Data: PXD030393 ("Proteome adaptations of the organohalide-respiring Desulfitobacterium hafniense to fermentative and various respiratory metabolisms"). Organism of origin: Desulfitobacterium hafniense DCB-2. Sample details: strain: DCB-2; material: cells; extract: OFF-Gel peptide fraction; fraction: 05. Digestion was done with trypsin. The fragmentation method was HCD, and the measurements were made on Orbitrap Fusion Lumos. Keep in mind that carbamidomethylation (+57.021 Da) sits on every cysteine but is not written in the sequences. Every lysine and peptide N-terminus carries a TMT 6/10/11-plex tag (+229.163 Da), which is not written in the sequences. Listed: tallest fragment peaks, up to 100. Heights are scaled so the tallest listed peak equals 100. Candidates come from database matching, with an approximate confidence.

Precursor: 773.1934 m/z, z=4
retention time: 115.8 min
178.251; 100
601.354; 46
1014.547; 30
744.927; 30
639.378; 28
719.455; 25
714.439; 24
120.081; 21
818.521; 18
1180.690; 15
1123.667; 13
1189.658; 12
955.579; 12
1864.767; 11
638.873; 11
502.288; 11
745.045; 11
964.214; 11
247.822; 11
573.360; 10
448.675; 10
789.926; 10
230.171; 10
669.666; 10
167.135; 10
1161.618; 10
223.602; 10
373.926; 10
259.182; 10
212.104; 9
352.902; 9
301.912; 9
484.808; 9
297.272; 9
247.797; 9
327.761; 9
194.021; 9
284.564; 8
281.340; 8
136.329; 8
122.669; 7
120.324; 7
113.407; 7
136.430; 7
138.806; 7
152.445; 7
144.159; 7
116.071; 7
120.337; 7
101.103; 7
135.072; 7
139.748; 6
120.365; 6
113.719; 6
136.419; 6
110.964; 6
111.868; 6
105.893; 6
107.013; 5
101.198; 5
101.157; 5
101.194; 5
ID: GSQVIGENFLTLIPNPGPAHVIETK 0.99
PTMs: only the fixed ones
Formula: C135[13C]8H231N33[15N]2O40
Calculated mass: 3088.7327 Da
Mass error: +3.8 ppm
Share of listed intensity explained: 39%
Protein match: histidine kinase (Dhaf_1240, B8G182)
Species: Desulfitobacterium hafniense
Order not fixed by the main ion series: G1-Q3, G6-N8, L10-I13, P14-N15, P18-A19, I22-K25
Labelled peaks: imm(F) (120.081); whole tag (230.171); b3 (502.288); a4 (573.360); b4 (601.354); y10++ (639.378); b5 (714.439); y4 (719.455); y12++ (744.927); y5 (818.521); y6 (955.579); b8 (1014.547); y8 (1123.667); b9 (1161.618); y9 (1180.690)